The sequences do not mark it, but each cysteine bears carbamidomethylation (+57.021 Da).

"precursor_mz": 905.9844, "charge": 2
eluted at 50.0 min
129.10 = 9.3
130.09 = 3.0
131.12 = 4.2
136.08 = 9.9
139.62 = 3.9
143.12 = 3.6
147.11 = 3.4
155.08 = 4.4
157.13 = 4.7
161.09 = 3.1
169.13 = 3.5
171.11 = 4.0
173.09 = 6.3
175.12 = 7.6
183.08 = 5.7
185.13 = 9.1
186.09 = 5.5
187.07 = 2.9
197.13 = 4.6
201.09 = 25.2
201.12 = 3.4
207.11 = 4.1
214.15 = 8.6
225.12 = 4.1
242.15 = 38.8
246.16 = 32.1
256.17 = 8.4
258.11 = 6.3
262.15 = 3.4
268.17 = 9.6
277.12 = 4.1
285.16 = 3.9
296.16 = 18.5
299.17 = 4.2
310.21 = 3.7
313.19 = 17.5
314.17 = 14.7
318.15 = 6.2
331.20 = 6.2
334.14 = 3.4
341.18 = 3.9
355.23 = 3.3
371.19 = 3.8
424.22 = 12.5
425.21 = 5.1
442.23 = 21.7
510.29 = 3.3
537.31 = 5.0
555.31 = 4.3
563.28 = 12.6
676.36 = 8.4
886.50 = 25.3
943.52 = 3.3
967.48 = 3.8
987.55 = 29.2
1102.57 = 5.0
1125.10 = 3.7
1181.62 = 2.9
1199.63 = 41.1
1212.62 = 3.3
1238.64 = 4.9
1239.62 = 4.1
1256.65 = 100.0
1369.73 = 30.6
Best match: EALQIGPDTPIITTDAR
Probability correct: 99%
Modified residues: none
Chemical formula: C78H131N21O28
Error: +3.9 ppm
Bond coverage: 12 of 16
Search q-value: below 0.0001
Observed mass: 1809.954 Da
Peak annotations:
175.12,y1
246.16,y2
563.28,y5
676.36,y6
886.50,y8
987.55,y9
1102.57,y10
1199.63,y11
1256.65,y12
1369.73,y13
201.09,b2
314.17,b3
442.23,b4
555.31,b5
1181.62,y11-H2O
1238.64,y12-H2O
1239.62,y12-NH3
183.08,b2-H2O
296.16,b3-H2O
424.22,b4-H2O
425.21,b4-NH3
537.31,b5-H2O
173.09,a2
143.12,internal IG-CO
155.08,internal GP
157.13,internal AL-CO
171.11,internal IG
185.13,internal AL
187.07,internal DA
214.15,internal LQ-CO
242.15,internal LQ
268.17,internal IGP
299.17,internal QIG
313.19,internal ALQ
355.23,internal LQI

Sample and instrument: Biological source: Streptomyces peucetius subsp. caesius. Enzyme: trypsin. Instrument: Q Exactive HF, HCD.